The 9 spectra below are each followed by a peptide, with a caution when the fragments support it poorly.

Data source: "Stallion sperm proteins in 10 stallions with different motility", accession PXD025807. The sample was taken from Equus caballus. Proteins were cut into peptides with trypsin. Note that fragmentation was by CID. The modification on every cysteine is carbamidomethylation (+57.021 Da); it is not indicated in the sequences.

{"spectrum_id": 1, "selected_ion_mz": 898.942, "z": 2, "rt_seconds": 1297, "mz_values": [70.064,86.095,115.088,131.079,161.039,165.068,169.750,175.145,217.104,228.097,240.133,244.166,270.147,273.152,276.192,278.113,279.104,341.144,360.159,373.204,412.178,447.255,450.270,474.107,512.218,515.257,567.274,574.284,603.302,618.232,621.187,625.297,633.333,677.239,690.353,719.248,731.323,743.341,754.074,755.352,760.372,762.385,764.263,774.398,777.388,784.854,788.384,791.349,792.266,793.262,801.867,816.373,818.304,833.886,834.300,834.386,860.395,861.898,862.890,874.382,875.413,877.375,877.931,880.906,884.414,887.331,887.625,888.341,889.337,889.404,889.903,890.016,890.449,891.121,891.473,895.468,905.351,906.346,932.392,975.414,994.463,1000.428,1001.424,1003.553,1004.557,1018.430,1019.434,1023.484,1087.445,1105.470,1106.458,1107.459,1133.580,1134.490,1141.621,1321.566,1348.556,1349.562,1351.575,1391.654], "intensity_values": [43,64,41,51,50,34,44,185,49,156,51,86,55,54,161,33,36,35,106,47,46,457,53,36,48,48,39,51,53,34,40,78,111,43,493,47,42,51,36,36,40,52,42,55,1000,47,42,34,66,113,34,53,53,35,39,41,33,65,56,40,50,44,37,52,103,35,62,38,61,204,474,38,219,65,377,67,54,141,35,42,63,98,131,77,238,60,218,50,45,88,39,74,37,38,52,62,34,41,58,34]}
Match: MDLLTTVQSHYTYPK - highly likely, 85% or another sequence or form - less likely, 15%
Mods: none; Intensity explained: 8%; Organism: Equus caballus
Labelled peaks:
* 244.166 = y2
* 1023.484 = y8
* 360.159 = b3
* 574.284 = b5
* 774.398 = b7
* 603.302 = y10-H2O++
* 890.449 = precursor-NH3++
* 70.064 = immonium P
* 86.095 = immonium L/I

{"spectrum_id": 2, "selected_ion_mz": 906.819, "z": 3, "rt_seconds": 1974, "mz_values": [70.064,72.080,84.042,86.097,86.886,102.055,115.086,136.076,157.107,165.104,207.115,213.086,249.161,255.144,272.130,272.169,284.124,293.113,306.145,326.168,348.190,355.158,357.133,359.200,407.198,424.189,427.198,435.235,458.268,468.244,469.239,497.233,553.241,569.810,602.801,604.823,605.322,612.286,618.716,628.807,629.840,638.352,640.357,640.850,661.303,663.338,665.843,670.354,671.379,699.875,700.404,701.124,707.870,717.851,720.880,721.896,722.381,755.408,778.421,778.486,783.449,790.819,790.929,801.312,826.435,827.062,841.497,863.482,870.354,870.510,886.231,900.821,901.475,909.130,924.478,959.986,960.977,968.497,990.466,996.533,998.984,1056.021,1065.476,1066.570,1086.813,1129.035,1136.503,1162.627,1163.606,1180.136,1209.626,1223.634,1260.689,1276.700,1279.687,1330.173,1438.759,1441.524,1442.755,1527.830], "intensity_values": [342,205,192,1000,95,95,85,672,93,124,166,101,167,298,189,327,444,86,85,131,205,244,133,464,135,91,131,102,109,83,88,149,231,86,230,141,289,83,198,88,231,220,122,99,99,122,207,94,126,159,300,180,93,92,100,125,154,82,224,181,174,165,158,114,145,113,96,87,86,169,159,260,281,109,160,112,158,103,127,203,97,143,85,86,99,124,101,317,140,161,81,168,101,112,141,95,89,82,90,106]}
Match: RDWLVIPDAAAAYIYEAVNKVSPR at M+1 - highly likely, 90%
Mods: none; Intensity explained: 53%
Labelled peaks:
* 272.169 = y2
* 359.200 = y3
* 458.268 = y4
* 700.404 = y6
* 870.510 = y8
* 1162.627 = y10
* 638.352 = y11++
* 1438.759 = y12
* 755.408 = y13++
* 790.929 = y14++
* 826.435 = y15++
* 783.449 = b6
* 1066.570 = b9
* 604.823 = b11++
* 1279.687 = b12
* 1442.755 = b13
* 778.421 = b14++
* 924.478 = b16++
* 959.986 = b17++
* 1180.136 = b21++
* 1223.634 = b22++
* 157.107 = y1-H2O
* 255.144 = y2-NH3
* 629.840 = y11-NH3++
* 863.482 = b7-NH3
* 900.821 = precursor-NH3+++
* 213.086 = internal PD
* 284.124 = internal PDA
* 293.113 = internal YE
* 306.145 = internal AAY
* 326.168 = internal IPD
* 348.190 = internal AYI
* 355.158 = internal PDAA
* 497.233 = internal PDAAAA
* 70.064 = immonium P
* 72.080 = immonium V
* 86.097 = immonium L/I
* 102.055 = immonium E
* 136.076 = immonium Y
* 605.322 = b11++ iso1

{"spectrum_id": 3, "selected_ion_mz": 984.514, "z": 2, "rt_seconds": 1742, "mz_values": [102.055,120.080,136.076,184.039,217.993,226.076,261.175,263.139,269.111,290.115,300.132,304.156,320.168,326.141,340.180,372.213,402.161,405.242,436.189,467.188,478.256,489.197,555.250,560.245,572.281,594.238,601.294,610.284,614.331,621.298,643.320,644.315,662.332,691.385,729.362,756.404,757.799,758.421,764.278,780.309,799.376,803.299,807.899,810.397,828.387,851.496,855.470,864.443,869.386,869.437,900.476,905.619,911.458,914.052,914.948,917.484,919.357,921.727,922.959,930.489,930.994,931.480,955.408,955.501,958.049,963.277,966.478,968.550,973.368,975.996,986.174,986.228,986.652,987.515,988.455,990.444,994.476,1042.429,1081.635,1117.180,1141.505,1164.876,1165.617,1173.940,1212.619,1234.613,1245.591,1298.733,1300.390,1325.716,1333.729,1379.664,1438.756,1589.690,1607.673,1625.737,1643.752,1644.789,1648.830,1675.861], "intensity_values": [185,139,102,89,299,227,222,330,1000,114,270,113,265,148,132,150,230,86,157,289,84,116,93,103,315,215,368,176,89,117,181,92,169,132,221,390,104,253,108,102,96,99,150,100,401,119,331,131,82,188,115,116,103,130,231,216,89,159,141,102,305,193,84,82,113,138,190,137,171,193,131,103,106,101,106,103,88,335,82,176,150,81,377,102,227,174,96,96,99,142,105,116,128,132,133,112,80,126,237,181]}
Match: FMTSGLSYILVIAPGNER - highly likely, 90%
Mods: none; Intensity explained: 18%; Organism: Equus caballus
Labelled peaks:
* 304.156 = y2
* 572.281 = y5
* 643.320 = y6
* 756.404 = y7
* 855.470 = y8
* 968.550 = y9
* 1081.635 = y10
* 467.188 = b4
* 1212.619 = b11
* 1325.716 = b12
* 555.250 = y5-NH3
* 614.331 = y11-NH3++
* 869.386 = b8-H2O
* 975.996 = precursor-NH3++
* 102.055 = immonium E
* 120.080 = immonium F
* 136.076 = immonium Y

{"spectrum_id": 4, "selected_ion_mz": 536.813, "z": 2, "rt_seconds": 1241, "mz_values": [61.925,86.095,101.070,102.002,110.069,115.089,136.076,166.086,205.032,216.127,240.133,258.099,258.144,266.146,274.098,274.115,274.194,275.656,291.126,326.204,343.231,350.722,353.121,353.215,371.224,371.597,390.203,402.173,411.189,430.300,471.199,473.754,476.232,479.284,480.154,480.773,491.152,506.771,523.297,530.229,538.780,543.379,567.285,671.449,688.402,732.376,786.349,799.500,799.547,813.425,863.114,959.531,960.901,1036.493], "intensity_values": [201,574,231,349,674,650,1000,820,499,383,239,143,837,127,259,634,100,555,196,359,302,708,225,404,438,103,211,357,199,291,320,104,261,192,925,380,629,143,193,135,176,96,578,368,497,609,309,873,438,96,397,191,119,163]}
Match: LCGAGAIGLLK - highly likely, 90%
Mods: only the fixed ones; Intensity explained: 15%; Organism: Equus caballus
Labelled peaks:
* 430.300 = y4
* 543.379 = y5
* 671.449 = y7
* 799.500 = y9
* 959.531 = y10
* 402.173 = b4
* 530.229 = b6
* 813.425 = b9
* 86.095 = immonium L/I

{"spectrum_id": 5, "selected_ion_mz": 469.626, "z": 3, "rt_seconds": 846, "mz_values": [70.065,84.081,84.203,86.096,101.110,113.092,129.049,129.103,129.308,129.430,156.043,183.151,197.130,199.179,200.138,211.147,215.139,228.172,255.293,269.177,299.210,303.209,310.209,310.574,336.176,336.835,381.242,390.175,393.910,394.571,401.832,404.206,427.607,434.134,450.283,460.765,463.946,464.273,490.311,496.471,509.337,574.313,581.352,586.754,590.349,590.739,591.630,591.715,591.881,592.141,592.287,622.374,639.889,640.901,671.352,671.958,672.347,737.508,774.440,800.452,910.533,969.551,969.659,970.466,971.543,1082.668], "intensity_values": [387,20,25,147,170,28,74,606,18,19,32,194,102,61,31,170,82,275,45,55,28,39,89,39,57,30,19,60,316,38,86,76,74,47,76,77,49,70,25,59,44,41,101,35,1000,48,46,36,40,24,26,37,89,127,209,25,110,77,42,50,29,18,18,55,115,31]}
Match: KVPIVAKPGLCPK - more likely than not, 80% or another sequence or form - less likely, 20%
Labelled peaks:
* 574.313 = y5
* 671.352 = y6
* 336.176 = y6++
* 969.551 = y9
* 590.349 = y11++
* 639.889 = y12++
* 228.172 = b2
* 129.103 = y1-H2O
* 211.147 = b2-NH3
* 622.374 = b12-NH3++
* 463.946 = precursor-NH3+++
* 299.210 = internal VAK
* 310.209 = internal VPI
* 70.065 = immonium P
* 84.081 = immonium K-NH3
* 86.096 = immonium L/I

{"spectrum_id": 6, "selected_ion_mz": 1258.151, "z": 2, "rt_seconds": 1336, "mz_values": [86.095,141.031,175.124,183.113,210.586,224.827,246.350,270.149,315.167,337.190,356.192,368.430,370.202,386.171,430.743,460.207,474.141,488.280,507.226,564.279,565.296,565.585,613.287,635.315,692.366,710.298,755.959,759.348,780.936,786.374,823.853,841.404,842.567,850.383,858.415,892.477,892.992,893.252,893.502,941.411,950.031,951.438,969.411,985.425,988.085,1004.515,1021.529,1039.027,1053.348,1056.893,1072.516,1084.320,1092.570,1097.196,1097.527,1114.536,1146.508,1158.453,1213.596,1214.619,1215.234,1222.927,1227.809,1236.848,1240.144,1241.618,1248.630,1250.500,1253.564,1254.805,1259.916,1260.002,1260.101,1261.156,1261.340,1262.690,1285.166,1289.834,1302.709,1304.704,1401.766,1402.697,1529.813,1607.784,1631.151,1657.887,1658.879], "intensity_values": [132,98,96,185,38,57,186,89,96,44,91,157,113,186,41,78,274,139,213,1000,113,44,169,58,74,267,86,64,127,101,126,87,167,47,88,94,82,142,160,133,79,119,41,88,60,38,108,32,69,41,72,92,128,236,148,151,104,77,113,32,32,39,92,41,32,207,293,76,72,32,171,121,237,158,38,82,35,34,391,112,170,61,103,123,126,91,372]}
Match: ISDINSEVQQVPLAESLKPEYR - highly likely, 90%
Mods: none; Intensity explained: 33%; Organism: Equus caballus
Labelled peaks:
* 564.279 = y4
* 692.366 = y5
* 892.477 = y7
* 1021.529 = y8
* 1092.570 = y9
* 1302.709 = y11
* 1401.766 = y12
* 1529.813 = y13
* 1657.887 = y14
* 759.348 = b7
* 858.415 = b8
* 1114.536 = b10
* 1213.596 = b11
* 1004.515 = y8-NH3
* 183.113 = b2-H2O
* 613.287 = b6-NH3
* 841.404 = b8-NH3
* 1097.527 = b10-NH3
* 315.167 = internal INS
* 356.192 = internal VQQ
* 86.095 = immonium L/I

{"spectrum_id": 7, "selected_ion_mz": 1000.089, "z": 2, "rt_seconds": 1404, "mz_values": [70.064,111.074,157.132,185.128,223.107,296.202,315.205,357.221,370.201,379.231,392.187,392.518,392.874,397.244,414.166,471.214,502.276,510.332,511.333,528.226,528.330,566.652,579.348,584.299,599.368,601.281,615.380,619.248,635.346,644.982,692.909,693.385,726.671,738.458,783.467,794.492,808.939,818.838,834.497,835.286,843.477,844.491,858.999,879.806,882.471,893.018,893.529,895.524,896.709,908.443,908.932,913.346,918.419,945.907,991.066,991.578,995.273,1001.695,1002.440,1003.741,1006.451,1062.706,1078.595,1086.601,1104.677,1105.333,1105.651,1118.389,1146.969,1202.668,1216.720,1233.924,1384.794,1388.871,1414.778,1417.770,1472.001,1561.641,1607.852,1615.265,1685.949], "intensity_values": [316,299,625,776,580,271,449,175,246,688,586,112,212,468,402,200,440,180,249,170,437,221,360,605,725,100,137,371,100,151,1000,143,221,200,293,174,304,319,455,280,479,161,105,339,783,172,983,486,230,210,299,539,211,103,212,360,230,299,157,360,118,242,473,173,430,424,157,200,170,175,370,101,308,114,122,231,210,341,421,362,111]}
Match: LTVTISPALAHTGPGPVLVR - highly likely, 90%
Mods: none; Intensity explained: 25%; Organism: Equus caballus
Labelled peaks:
* 794.492 = y8
* 895.524 = y9
* 1216.720 = y12
* 1384.794 = y14
* 692.909 = y14++
* 1685.949 = y17
* 843.477 = y17++
* 893.018 = y18++
* 528.330 = b5
* 615.380 = b6
* 783.467 = b8
* 1086.601 = y11-NH3
* 834.497 = y17-H2O++
* 296.202 = b3-H2O
* 397.244 = b4-H2O
* 510.332 = b5-H2O
* 991.066 = precursor-H2O++
* 991.578 = precursor-NH3++
* 70.064 = immonium P

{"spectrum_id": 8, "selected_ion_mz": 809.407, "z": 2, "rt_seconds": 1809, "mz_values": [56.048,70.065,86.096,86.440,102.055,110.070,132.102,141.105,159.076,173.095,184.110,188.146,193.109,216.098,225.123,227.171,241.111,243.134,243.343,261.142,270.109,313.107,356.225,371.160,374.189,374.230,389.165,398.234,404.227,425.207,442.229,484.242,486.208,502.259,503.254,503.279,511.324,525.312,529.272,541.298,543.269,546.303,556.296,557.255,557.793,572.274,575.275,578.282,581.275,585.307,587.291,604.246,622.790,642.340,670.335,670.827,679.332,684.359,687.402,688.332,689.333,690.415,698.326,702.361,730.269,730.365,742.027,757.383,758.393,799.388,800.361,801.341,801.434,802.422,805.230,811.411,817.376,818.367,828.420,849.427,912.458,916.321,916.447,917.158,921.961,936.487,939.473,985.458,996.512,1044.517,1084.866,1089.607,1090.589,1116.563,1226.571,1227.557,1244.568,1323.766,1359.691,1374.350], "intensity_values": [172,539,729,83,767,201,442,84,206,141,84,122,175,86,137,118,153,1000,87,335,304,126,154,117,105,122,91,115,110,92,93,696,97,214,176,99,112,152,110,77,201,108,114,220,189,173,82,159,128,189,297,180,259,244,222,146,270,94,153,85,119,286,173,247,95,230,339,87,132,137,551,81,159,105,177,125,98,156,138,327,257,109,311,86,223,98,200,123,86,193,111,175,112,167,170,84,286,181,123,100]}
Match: unassigned

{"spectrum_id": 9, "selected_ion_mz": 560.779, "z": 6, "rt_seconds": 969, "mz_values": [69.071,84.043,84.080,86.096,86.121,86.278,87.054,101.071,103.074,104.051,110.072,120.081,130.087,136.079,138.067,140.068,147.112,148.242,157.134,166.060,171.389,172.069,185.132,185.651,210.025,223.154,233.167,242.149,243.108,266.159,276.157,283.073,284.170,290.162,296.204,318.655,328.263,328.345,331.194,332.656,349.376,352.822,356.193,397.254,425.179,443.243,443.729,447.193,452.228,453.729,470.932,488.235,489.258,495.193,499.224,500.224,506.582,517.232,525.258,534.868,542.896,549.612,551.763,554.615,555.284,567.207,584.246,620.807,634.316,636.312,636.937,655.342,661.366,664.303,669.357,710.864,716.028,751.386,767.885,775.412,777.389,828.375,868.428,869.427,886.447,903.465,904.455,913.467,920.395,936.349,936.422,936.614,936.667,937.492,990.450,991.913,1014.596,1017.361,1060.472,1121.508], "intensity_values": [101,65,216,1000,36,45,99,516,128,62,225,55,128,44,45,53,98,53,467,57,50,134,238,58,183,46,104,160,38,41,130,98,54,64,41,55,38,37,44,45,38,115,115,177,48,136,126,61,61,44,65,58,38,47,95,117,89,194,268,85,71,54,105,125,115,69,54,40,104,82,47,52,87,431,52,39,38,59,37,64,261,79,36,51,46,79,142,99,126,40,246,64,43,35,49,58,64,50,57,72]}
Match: no confident match